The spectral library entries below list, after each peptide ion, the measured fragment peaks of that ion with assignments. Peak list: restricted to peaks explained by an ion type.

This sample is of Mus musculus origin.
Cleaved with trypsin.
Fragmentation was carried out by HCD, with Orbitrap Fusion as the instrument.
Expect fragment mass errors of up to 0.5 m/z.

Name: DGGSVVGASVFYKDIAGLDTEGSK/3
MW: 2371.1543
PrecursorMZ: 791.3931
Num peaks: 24
129.16 8 y1-H2O
173.04 10 b2
230.02 13 b3
291.08 9 y3
299.20 32 b4-H2O
317.09 25 b4
398.14 29 b5-H2O
416.18 13 b5
521.35 12 y5
636.21 7 y6
806.44 19 y8
821.74 8 y15 2+
865.51 14 y16 2+
877.45 28 y9
878.41 8 y9 isotope
900.84 29 y17 2+
929.67 100 y18 2+
979.15 91 y19 2+
1028.67 21 y20 2+
1105.49 20 y11
1233.67 13 y12
1234.67 8 y12 isotope
1396.72 13 y13
1543.69 8 y14
Chance of being right: 99%

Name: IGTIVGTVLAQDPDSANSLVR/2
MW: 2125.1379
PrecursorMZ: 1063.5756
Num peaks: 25
175.06 15 y1
254.15 17 b3-H2O
272.13 25 b3
357.26 12 a4
367.16 12 b4-H2O
456.29 13 a5 or y4-H2O
466.30 13 b5-H2O
484.26 14 b5
624.43 18 b7-H2O
723.37 28 b8-H2O
746.34 21 y7
907.55 15 b10-H2O
958.53 100 y9
959.40 30 y9 isotope
1073.55 32 y10
1074.56 17 y10 isotope
1201.54 42 y11
1202.57 27 y11 isotope
1272.61 76 y12
1273.61 36 y12 isotope
1385.75 50 y13
1386.76 40 y13 isotope
1484.80 15 y14
1642.88 18 y16
1643.88 18 y16 isotope
Chance of being right: 99%

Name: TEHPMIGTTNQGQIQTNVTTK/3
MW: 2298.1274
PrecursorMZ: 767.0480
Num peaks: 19
129.07 39 y1-H2O
248.18 33 y2
349.28 48 y3
368.11 41 b3
562.32 41 y5
596.17 64 b5
634.45 34 b12 2+
663.31 66 y6
690.56 29 y19 3+
709.34 34 b6
791.39 100 y7
792.54 40 y7 isotope
867.29 47 b8
904.45 71 y8
905.34 34 y8 isotope
1032.54 27 y9
1082.49 32 b10
1089.58 53 y10
1090.53 25 y10 isotope
Chance of being right: 99%